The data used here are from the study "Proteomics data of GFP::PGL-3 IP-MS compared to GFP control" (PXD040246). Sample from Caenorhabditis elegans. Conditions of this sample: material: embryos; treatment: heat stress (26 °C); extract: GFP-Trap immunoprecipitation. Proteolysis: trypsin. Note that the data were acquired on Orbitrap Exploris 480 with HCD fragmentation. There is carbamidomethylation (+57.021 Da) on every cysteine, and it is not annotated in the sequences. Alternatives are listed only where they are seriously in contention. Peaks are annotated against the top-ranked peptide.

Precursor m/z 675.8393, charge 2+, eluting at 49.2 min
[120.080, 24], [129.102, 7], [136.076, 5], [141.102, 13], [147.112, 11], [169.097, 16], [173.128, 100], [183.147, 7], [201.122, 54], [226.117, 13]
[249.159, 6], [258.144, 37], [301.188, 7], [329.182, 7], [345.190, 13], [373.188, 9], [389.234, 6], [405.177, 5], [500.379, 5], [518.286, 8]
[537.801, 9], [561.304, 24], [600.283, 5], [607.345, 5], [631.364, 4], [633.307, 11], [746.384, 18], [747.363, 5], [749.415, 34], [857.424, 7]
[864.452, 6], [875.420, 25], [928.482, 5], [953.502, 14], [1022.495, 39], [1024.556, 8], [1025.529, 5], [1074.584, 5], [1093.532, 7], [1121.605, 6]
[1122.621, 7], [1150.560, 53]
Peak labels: 120.08 [F immonium], 129.10 [y1-18], 147.11 [y1], 173.13 [a2], 201.12 [b2], 258.14 [b3], 301.19 [a4], 329.18 [b4], 389.23 [y3], 405.18 [internal GAFE], 518.29 [y4], 633.31 [y5], 746.38 [y6], 857.42 [y7-18], 875.42 [y7], 1022.50 [y8], 1093.53 [y9], 1150.56 [y10]
Suggested sequence: SLGAFELDELEK
Confidence: 90%
Close rivals: none in contention
PTMs: none
Mass error: -5.5 ppm
Cleavages seen: 9 of 11
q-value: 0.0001
Source protein: Signal recognition particle 14 kDa protein (CELE_F25G6.9, O16928)
Observed mass: 1349.664 Da